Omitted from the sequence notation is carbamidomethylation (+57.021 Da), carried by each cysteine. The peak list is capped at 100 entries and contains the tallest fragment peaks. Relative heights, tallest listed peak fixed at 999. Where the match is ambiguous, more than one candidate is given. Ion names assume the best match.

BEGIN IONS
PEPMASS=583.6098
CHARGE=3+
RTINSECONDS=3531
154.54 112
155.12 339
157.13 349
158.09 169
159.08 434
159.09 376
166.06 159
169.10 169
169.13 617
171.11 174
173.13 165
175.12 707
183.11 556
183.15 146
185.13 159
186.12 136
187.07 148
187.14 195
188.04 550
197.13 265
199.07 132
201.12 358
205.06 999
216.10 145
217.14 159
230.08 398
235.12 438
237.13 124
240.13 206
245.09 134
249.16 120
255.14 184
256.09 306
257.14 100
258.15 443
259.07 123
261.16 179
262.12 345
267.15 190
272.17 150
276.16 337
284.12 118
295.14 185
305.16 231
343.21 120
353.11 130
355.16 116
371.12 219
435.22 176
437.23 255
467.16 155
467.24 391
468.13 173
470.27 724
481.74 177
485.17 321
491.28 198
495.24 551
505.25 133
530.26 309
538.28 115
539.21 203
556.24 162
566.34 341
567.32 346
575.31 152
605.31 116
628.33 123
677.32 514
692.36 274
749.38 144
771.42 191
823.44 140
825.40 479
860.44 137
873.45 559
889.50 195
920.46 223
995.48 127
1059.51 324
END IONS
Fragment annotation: 276.16 = y2 +EK, 825.40 = y7, 481.74 = y8++ +H, 1059.51 = y9 +P, 530.26 = y9++, 205.06 = b2 +GM[Oxidation], 258.15 = y2-H2O, 240.13 = b3-CH4SO
Proposed peptides:
- GM[Oxidation]VASLDPHSAYLDEK, fairly high
Modified residues: oxidation on M2
Error: -0.6 ppm
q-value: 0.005
Measured neutral mass: 1747.808 Da
Residues the ladder does not order: G1-M2, V3-D7, S10-D14, E15-K16

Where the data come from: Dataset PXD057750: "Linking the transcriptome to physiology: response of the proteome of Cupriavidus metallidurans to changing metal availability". Species: Cupriavidus metallidurans CH34. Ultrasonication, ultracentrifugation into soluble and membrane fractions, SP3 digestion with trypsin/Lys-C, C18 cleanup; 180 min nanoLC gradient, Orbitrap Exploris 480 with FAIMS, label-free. Sample details: medium: Tris-buffered mineral salt medium with sodium gluconate. Peptides were generated by digestion with trypsin. Fragmentation: HCD; instrument: Orbitrap Exploris 480.